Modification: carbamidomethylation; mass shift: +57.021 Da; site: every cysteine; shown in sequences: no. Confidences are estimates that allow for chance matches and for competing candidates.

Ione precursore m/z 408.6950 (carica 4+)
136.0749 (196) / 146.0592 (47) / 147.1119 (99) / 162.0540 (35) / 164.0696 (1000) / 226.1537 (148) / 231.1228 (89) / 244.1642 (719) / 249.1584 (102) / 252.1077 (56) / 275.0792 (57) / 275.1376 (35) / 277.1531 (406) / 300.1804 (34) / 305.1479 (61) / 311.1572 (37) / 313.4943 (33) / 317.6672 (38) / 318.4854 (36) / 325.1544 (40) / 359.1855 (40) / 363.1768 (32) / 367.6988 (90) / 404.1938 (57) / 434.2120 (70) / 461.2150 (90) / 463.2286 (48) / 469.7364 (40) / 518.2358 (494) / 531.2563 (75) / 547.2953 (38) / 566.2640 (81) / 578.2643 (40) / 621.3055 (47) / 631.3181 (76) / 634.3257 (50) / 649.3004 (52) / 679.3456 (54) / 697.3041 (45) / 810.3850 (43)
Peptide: (fo)-YIADKHNMLGGCPK [favoured] or YIADK(fo)HNMLGGCPK [outside chance]
From protein: Glutathione S-transferase class-mu 26 kDa isozyme (P08515)
Assignments (top candidate): 136.0749 = immonium Y; 147.1119 = y1; 164.0696 = a1; 226.1537 = y2-H2O; 244.1642 = y2; 252.1077 = int(HN); 275.0792 = int(GGC); 277.1531 = a2; 305.1479 = b2; 404.1938 = y3; 461.2150 = y4; 518.2358 = y5; 631.3181 = y6

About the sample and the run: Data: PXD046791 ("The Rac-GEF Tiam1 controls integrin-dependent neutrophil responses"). The sample under study is from Mus musculus. The study asks how the Rac-GEF Tiam1 controls neutrophil adhesion, migration and effector responses. Proteins binding nucleotide-free GST-Rac1-G15A were pulled down from fMLP-stimulated wild type and Tiam1 knockout mouse neutrophils and identified by mass spectrometry. The sample: material: neutrophils; treatment: fMLP; bait GST-Rac1-G15A; extract: GST-Rac1-G15A pull-down, high-pH reversed-phase fractions. The proteins had been digested by trypsin. The spectra come from Orbitrap Fusion Lumos, and fragmentation was by HCD.